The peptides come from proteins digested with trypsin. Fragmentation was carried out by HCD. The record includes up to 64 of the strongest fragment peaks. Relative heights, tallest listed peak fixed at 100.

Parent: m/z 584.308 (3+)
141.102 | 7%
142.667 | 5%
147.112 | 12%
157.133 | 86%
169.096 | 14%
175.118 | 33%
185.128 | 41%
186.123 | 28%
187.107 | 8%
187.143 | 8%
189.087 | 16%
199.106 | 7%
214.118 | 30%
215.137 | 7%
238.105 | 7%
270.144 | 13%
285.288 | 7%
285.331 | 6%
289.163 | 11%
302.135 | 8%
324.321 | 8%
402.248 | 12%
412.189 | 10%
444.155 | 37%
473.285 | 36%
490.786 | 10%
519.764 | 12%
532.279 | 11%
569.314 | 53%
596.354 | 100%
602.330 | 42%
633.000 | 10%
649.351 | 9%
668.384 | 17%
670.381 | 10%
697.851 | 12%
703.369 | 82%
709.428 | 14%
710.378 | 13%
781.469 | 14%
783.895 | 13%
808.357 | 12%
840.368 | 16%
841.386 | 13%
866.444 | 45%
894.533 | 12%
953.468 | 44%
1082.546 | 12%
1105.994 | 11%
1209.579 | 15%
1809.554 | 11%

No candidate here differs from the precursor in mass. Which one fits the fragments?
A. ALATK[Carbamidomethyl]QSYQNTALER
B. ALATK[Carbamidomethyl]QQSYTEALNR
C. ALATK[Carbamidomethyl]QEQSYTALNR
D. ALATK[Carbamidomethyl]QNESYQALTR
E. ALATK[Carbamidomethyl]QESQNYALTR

The answer is B.

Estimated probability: 90%
Ions assigned:
157.133 → a2
175.118 → y1
185.128 → b2
289.163 → y2
302.135 → internal TEA
402.248 → y3
473.285 → y4
602.330 → y5
670.381 → b6
697.851 → y11^2
703.369 → y6
783.895 → y13^2
866.444 → y7
953.468 → y8
1209.579 → y10